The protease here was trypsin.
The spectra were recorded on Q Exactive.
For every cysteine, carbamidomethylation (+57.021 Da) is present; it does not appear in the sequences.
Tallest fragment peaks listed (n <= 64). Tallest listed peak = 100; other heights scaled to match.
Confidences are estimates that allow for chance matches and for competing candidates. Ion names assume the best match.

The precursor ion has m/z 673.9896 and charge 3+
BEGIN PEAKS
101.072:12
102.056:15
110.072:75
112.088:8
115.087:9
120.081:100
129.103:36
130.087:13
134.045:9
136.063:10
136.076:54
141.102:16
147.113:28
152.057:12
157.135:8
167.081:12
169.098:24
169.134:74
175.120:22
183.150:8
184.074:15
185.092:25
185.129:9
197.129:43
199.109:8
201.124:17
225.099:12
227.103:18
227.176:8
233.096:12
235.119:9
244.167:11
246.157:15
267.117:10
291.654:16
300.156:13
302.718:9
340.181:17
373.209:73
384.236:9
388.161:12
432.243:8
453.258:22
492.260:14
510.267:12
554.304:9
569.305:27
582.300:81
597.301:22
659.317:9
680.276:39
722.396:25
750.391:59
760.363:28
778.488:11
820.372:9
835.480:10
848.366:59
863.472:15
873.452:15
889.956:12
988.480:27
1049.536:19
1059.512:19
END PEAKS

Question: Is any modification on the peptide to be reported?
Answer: Yes, it is modified: phosphorylation on S4.

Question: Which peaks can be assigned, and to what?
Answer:
147.113	y1 +K
373.209	y3 +PE
510.267	y4 +H
597.301	y5 +S
760.363	y6 +Y
873.452	y7 +L
988.480	y8 +D
1059.512	y9 +A
384.236	b3 +RVQ
680.276	b5 +S[Phospho]E
848.366	b7 +PA
129.103	y1-H2O
130.087	y1-NH3
492.260	y4-H2O
120.081	b2-NH3 2+
453.258	b4-H3PO4
267.117	b4-H2O 2+
582.300	b5-H3PO4
291.654	b5-H3PO4 2+
340.181	b6-H3PO4 2+
750.391	b7-H3PO4
863.472	b8-H3PO4
432.243	b8-H3PO4 2+
1049.536	b10-H3PO4
820.372	a7
141.102	internal PA-CO
157.135	internal AL-CO
169.098	internal PA
185.129	internal AL
199.109	internal EP-CO
225.099	internal SH
227.103	internal EP
235.119	internal HP
300.156	internal LAD
388.161	internal YSH
101.072	immonium Q
102.056	immonium E
110.072	immonium H
112.088	immonium R-NH3
136.076	immonium Y

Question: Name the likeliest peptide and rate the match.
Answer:
* RVQS[Phospho]EPALADLYSHPEK [99%]

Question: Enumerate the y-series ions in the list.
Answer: y1, y3, y4, y5, y6, y7, y8 and y9.

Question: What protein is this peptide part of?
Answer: Telomere silencing protein Zds1 (NCU09860, V5ILL7), residues 413 to 429.

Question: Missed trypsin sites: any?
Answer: n = 1; after R1.